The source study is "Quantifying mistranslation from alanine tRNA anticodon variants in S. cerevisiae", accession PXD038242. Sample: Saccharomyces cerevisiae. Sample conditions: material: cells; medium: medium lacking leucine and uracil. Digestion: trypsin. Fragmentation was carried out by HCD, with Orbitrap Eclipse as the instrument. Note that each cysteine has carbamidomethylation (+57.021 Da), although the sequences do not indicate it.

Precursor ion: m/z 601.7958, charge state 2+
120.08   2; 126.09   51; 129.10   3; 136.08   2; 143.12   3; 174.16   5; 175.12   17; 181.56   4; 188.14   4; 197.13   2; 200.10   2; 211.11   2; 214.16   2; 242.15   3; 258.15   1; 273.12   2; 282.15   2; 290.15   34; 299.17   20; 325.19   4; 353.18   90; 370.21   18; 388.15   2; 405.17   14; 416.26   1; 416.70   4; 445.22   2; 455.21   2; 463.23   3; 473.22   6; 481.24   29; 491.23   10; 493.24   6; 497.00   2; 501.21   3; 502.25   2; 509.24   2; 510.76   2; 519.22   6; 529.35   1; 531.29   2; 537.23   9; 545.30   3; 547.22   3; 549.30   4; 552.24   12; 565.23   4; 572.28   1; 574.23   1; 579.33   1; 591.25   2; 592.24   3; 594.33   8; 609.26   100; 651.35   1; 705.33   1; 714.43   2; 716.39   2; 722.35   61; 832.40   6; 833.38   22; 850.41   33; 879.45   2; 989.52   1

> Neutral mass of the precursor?
1201.577 Da, the result of (m/z minus 1.00728) times 2.

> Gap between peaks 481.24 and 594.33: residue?
The gap comes to 113.09. The residue that fits is leucine or isoleucine (L/I), residue mass 113.08.

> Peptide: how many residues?
Its length is 10 residues.

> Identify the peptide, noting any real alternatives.
[Gln->pyro-Glu]-QAK[Acetyl]QLGFDDR
P(correct): 99%
Alternative assignments: none

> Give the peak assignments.
y1 at 175.12 | y2 at 290.15 | y3 at 405.17 | y4 at 552.24 | y5 at 609.26 | y6 at 722.35 | y7 at 850.41 | y8^2+ at 510.76 | b3 at 353.18 | b4 at 481.24 | b5 at 594.33 | b6 at 651.35 | y2-17 at 273.12 | y3-17 at 388.15 | y5-18 at 591.25 | y5-17 at 592.24 | y6-17 at 705.33 | y7-18 at 832.40 | y7-17 at 833.38 | y7-18^2+ at 416.70 | y8-17^2+ at 502.25 | b4-18 at 463.23 | a3 at 325.19 | internal-AK[Acetyl]-28 at 214.16 | internal-AK[Acetyl] at 242.15 | internal-K[Acetyl]Q at 299.17 | internal-AK[Acetyl]Q at 370.21 | immonium F at 120.08 | immonium K(ac)-17 at 126.09 | immonium K(ac) at 143.12